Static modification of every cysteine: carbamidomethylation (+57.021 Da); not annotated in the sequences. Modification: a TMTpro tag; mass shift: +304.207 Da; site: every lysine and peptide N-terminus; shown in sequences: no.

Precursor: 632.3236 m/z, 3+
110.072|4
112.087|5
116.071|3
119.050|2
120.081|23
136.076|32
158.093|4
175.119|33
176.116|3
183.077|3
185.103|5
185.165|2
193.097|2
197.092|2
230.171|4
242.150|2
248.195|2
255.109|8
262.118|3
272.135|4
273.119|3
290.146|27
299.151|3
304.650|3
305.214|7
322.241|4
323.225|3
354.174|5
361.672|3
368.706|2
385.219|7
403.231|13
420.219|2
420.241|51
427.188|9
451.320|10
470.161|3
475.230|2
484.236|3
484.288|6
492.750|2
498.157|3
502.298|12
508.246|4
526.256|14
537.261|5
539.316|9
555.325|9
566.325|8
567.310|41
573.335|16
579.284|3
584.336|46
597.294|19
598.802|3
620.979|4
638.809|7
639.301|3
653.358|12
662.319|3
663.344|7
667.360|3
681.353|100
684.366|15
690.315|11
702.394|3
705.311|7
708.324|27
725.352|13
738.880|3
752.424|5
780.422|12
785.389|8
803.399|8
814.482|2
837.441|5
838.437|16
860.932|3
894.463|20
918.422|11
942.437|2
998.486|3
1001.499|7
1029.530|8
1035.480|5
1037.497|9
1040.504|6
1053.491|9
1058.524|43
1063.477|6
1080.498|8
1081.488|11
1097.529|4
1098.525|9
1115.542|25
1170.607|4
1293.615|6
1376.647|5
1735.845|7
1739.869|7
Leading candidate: DFNVGGYIQAVLDR and an aluminium ion in place of three protons (+23.958 Da), position not fixed by the fragments
Certainty: probable, 90%
Alternative assignments: none in contention
Neutral mass: 1893.949 Da
Ions assigned: 112.087 = imm. R-NH3, 120.081 = imm. F, 136.076 = imm. Y, 158.093 = y1-NH3+, 175.119 = y1+, 242.150 = internal IQ, 262.118 = internal FN, 290.146 = y5-H2O++, 299.151 = y5++, 305.214 = intact tag, 354.174 = y6-H2O++, 420.241 = b1+, 427.188 = y3+, 508.246 = y4-H2O+, 526.256 = y4+, 539.316 = a2+, 567.310 = b2+, 579.284 = y5-H2O+, 597.294 = y5+, 598.802 = y11-H2O++, 653.358 = a3+, 663.344 = b3-H2O+, 681.353 = b3+, 708.324 = y6-NH3+, 725.352 = y6+, 752.424 = a4+, 780.422 = b4+, 837.441 = b5+, 838.437 = y7+, 894.463 = b6+, 1001.499 = y8+, 1040.504 = b7-NH3+, 1058.524 = y9+, 1097.529 = y10-H2O+, 1098.525 = y10-NH3+, 1115.542 = y10+, 1170.607 = b8+

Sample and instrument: Biological source: Python bivittatus. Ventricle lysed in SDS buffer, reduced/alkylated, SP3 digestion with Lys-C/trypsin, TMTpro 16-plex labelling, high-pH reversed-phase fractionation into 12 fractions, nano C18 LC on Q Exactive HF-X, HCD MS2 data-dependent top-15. Experimental condition: material: heart ventricle tissue; mixed: pooled feeding timepoints (TMT multiplex). The peptides result from digestion with trypsin. Measured on Q Exactive HF-X. Where isotope peaks gave a fragment's charge, it was converted to its singly charged m/z.